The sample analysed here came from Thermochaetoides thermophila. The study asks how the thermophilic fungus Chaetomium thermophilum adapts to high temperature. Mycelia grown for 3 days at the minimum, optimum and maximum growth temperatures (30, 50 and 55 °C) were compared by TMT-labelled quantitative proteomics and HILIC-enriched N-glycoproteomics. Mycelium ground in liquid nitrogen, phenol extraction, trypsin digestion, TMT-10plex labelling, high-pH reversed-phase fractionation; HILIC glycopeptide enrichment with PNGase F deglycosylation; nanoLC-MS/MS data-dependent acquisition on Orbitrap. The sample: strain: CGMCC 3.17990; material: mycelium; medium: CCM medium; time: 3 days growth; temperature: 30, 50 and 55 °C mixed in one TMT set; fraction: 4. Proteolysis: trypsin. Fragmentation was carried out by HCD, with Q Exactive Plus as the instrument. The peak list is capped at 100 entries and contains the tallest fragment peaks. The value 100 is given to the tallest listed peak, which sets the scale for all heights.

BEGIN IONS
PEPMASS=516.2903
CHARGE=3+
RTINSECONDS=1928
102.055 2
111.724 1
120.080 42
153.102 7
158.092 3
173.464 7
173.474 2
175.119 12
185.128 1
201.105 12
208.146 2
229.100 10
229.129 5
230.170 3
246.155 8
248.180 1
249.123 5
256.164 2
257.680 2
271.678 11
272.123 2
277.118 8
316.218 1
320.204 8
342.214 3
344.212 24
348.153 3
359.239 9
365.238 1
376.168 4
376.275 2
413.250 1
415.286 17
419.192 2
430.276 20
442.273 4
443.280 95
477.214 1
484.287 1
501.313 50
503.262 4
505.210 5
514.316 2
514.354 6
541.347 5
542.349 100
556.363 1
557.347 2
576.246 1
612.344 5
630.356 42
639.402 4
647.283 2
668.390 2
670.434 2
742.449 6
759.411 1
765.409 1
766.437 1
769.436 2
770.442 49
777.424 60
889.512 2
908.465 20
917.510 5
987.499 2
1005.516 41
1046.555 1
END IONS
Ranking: {"[+229.1629]-NVVPMFEAALAR": "near certain"}
PTMs: a TMT 6/10/11-plex tag on the N-terminus
Formula: C67[13C]4H116N17[15N]O18S
Precursor error: -3.2 ppm
Matched intensity: 91%
Backbone bonds with an ion: 11 of 11
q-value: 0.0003
Species: Chaetomium thermophilum
Neutral mass: 1545.849 Da
Order not shown by the fragments: none
Identified fragments: 102.055 is Imm-E | 120.080 is Imm-F | 158.092 is y1-17 | 175.119 is y1 | 185.128 is internal-AL | 201.105 is internal-PM-28 | 229.100 is internal-PM | 229.129 is y2-17 | 230.170 is cleaved tag | 246.155 is y2 | 249.123 is internal-FE-28 | 256.164 is internal-AAL | 272.123 is internal-EAA | 277.118 is internal-FE | 316.218 is a1 | 342.214 is y3-17 | 344.212 is b1 | 348.153 is internal-FEA | 359.239 is y3 | 376.168 is internal-PMF | 413.250 is y4-17 | 415.286 is a2 | 419.192 is internal-FEAA | 430.276 is y4 | 443.280 is b2 | 484.287 is y5-17 | 501.313 is y5 | 503.262 is y9^2 | 505.210 is internal-PMFE | 514.354 is a3 | 542.349 is b3 | 576.246 is internal-PMFEA | 612.344 is y6-18 | 630.356 is y6 | 639.402 is b4 | 647.283 is internal-PMFEAA | 742.449 is a5 | 759.411 is y7-18 | 770.442 is b5 | 777.424 is y7 | 889.512 is a6 | 908.465 is y8 | 917.510 is b6 | 987.499 is y9-18 | 1005.516 is y9 | 1046.555 is b7